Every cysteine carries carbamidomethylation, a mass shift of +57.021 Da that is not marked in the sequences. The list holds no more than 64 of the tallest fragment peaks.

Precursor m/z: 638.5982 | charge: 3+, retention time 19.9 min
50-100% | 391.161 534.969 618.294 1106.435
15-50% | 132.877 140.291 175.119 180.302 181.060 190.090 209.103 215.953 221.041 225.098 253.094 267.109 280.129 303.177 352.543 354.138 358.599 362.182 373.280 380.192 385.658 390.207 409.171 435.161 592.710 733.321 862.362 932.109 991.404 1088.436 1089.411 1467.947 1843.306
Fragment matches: y1 +R (175.119); y2 +Q (303.177); y3 +S (390.207); y5 +NN (618.294); y6 +D (733.321); y7 +E (862.362); y8 +E (991.404); y9 +D (1106.435); y9-NH3 (1089.411); b2-H2O (225.098); b3-H2O (354.138)
Suggested sequence: QNEVEAHDEEDNNSQR 0.99
Theoretical neutral mass: 1912.7783 Da; Bonds covered: 8 of 15; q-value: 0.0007; From protein: MAP-homologous protein 1 (MHP1, P43638); Taxon: Saccharomyces cerevisiae; Measured neutral mass: 1912.773 Da

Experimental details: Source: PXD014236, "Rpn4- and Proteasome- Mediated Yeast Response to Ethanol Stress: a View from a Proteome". Source species: Saccharomyces cerevisiae. Experimental condition: medium: YPD. The digest was prepared with trypsin. Measurements were performed with Q Exactive HF as the instrument.